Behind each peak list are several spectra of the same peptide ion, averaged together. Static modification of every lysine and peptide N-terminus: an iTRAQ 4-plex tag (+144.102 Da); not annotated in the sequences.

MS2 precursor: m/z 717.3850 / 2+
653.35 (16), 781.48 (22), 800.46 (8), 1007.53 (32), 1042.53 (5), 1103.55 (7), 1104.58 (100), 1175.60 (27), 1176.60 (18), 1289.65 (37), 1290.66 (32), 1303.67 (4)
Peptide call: NAPPEFQNTK
Assignment confidence: 99%
Molecular formula: C58[13C]6H100N16[15N]2O19
Monoisotopic mass: 1432.7554 Da
Explained intensity: 74%
Bonds covered: 6 of 9
Protein match: Oxygen-evolving enhancer protein 1-1, chloroplastic (PSBO1, P23321)
Position in protein: 153-162
Species: Arabidopsis thaliana
Labelled peaks: 781.48 = y5; 1007.53 = y7; 1104.58 = y8; 1175.60 = y9; 653.35 = b5; 800.46 = b6; 1042.53 = b8; 1176.60 = y9 M+1

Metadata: Species sampled: Arabidopsis thaliana. Acquired with CID fragmentation. Fragment m/z values are accurate only to about 0.5.